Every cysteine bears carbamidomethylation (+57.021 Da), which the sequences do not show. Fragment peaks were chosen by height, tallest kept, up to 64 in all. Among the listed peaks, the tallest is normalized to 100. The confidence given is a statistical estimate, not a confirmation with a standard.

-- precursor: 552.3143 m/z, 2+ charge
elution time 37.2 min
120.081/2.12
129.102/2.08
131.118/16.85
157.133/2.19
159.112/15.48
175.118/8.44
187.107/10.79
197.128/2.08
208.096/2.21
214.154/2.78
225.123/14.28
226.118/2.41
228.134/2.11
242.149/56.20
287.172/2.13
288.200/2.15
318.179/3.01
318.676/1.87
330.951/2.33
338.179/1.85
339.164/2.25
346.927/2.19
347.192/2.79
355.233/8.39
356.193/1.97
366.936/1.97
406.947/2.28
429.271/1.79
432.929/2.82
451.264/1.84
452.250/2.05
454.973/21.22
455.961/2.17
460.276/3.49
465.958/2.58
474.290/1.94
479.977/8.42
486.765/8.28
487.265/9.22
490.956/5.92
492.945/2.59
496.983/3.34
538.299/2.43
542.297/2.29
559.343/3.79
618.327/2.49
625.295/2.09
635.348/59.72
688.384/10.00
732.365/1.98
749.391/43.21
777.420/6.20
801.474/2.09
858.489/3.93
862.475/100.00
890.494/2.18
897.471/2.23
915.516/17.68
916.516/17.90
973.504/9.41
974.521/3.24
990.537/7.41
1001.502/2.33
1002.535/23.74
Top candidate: IQLNPSYIR
Confidence in the match: firm, 99%
Chemical formula: C50H82N14O14
Mass error: +0.5 ppm
Source protein: Tetratricopeptide repeat protein 1 (TTC1, Q99614)
Protein positions: 182-190
Matched peaks:
- 175.118: y1
- 288.200: y2
- 451.264: y3
- 538.299: y4
- 635.348: y5
- 318.179: y5 2+
- 749.391: y6
- 862.475: y7
- 990.537: y8
- 242.149: b2
- 355.233: b3
- 618.327: y5-NH3
- 732.365: y6-NH3
- 973.504: y8-NH3
- 486.765: y8-H2O 2+
- 225.123: b2-NH3
- 452.250: b4-NH3
- 214.154: a2
- 228.134: int(LN)
- 356.193: int(QLN)
- 487.265: y8-H2O 2+ iso1

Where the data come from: Derived from Homo sapiens. Fragmentation method: HCD.